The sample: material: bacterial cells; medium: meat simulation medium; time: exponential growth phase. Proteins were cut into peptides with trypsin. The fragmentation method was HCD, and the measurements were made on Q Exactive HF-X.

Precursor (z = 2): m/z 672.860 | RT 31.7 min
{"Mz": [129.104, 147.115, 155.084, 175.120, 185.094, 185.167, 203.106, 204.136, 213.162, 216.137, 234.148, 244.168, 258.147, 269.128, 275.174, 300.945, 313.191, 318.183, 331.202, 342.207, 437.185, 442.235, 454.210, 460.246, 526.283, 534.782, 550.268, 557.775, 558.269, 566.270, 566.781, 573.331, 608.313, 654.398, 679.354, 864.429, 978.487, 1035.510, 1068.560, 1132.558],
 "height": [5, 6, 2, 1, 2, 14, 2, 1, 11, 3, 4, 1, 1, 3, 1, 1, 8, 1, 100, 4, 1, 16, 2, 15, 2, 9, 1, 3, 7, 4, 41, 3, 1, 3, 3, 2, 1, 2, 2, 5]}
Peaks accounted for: 147.115 (y1); 204.136 (y2); 318.183 (y3); 566.270 (y5); 679.354 (y6); 864.429 (y8); 978.487 (y9); 1035.510 (y10); 1132.558 (y11); 566.781 (y11^2+); 213.162 (b2); 129.104 (y1-H2O); 1068.560 (y11-CH4SO); 534.782 (y11-CH4SO^2+); 557.775 (y11-H2O^2+); 558.269 (y11-NH3^2+); 185.167 (a2); 269.128 (PGN internal); 454.210 (PGNGQ internal)
Suggested sequence: LVPGNGQITM[Oxidation]NGK
P(correct): 99%
Elemental formula: C56H97N17O19S; Intensity explained: 41%; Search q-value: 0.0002; Precursor neutral mass: 1343.705 Da